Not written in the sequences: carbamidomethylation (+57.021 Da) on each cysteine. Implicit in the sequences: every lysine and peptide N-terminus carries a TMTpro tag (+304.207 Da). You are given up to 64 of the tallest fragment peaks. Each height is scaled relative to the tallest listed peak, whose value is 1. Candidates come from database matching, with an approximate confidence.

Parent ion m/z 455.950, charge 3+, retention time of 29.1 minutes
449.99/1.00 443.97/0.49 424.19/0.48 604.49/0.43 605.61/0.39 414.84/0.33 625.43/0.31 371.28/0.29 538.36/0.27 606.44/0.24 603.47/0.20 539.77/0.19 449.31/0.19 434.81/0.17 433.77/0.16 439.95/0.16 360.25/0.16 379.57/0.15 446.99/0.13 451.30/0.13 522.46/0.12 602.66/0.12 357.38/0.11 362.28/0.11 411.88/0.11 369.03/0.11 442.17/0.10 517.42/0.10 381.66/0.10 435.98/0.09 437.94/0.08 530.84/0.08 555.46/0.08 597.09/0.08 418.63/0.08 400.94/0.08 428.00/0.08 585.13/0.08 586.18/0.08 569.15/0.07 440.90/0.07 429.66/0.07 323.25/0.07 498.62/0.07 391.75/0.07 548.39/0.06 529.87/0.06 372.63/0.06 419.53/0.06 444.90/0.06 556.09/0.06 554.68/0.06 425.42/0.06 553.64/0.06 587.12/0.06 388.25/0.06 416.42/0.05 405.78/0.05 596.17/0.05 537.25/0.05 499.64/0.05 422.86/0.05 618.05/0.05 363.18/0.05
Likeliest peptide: VLSHSSK 0.95
Modified residues: only the fixed ones
Elemental formula: C48[13C]14H106N12[15N]4O17
Calculated monoisotopic mass: 1364.8273 Da
Explained intensity: 32%
Cleavages seen: 5 of 6
Source protein: 2-hydroxyacyl-CoA lyase 2 (ILVBL, A1L0T0)
Residues: 363-369
Neutral mass: 1364.828 Da
Ion assignments:
- 371.28: b4++
- 381.66: y4++
- 414.84: b5++
- 449.99: prec-H2O+++
- 451.30: y1
- 517.42: b2
- 538.36: y2
- 604.49: b3
- 625.43: y3

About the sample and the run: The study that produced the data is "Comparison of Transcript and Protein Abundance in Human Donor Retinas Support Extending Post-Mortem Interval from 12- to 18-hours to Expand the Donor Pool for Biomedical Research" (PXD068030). This sample is of Homo sapiens origin. The proteins had been digested by trypsin. MS instrument: Orbitrap Eclipse | fragmentation: CID. MS2 resolution: low (0.5 m/z tolerance).